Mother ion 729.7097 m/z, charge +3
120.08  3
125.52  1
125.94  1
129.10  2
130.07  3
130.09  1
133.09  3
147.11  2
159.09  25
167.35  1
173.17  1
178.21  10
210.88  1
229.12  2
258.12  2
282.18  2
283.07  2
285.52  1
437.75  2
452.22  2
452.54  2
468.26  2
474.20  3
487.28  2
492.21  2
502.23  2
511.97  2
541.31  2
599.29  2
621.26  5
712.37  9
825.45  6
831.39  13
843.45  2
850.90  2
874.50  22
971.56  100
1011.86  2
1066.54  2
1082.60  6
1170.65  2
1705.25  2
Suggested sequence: SAM[+15.9949]SVEPIWAQPPEQFLLK
P(correct): 90%
Chemical formula: C101H155N23O29S; Precursor mass error: -0.4 ppm; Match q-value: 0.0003; Protein match: Uncharacterized protein LOC113506598 (LOC113506598, A0A7E5WYH3); Location: 61-79; Residues whose order the peaks leave open: S1-V5, P7-I8, A10-Q11, P13-L18
Annotation:
| m/z | ion |
|---|---|
| 120.08 | imm(F) |
| 129.10 | y1-H2O |
| 130.09 | y1-NH3 |
| 147.11 | y1 |
| 159.09 | imm(W) |
| 229.12 | int VE |
| 258.12 | int WA |
| 437.75 | y7²⁺ |
| 468.26 | int PIWA |
| 474.20 | b5-H2O |
| 492.21 | b5 |
| 502.23 | int PEQF |
| 541.31 | y9-H2O²⁺ |
| 621.26 | b6 |
| 712.37 | int PPEQFL |
| 831.39 | b8 |
| 874.50 | y7 |
| 971.56 | y8 |
| 1170.65 | y10 |

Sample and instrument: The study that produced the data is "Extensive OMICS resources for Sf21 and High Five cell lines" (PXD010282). Species listed for the study: Spodoptera frugiperda and Trichoplusia ni. Proteins were cut into peptides with trypsin. Processing: isotope clusters collapsed and converted to charge 1; other peaks left as measured.